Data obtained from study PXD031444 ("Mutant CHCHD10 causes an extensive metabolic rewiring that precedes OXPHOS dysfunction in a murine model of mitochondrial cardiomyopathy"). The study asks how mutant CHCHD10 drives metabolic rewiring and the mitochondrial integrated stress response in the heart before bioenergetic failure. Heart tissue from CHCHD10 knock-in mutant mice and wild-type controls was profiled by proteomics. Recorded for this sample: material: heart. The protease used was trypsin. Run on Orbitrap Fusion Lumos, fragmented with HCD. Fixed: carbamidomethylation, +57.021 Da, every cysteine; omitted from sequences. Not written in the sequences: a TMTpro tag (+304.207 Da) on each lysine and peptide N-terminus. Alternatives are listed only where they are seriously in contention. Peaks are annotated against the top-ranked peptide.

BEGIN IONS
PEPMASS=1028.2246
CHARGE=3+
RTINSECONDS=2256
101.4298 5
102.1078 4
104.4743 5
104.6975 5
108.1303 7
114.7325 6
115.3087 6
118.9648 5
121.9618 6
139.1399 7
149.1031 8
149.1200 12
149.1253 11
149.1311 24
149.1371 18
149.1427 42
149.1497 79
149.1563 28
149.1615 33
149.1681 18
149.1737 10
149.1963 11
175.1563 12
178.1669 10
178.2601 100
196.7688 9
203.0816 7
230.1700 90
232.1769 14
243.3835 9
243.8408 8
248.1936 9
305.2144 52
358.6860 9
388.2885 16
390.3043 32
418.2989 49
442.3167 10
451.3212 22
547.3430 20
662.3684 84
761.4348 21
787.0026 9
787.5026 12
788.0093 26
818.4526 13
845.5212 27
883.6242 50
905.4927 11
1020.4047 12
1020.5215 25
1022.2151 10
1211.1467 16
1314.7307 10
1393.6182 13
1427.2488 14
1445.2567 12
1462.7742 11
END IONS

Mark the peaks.
y1+ +K at 451.3212, y2+ +K at 883.6242, y2++ at 442.3167, y6++ at 788.0093, y7++ +D at 845.5212, y14++ at 1211.1467, b1+ +I at 418.2989, b2+ +E at 547.3430, b3+ +D at 662.3684, b4+ +V at 761.4348, b5+ +G at 818.4526, b6+ +S at 905.4927, b7+ +D at 1020.5215, b10+ +EED at 1393.6182, a1+ at 390.3043, prec-H2O+++ at 1022.2151, tag ion at 305.2144

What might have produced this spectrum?
- IEDVGSDEEDDSGKDKK	firm, 99%

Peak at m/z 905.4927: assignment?
The ion b6+ gives the peak at m/z 905.4927; it corresponds to the first 6 residues (IEDVGS), charge 1+.

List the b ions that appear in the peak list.
b1, b2, b3, b4, b5, b6, b7 and b10.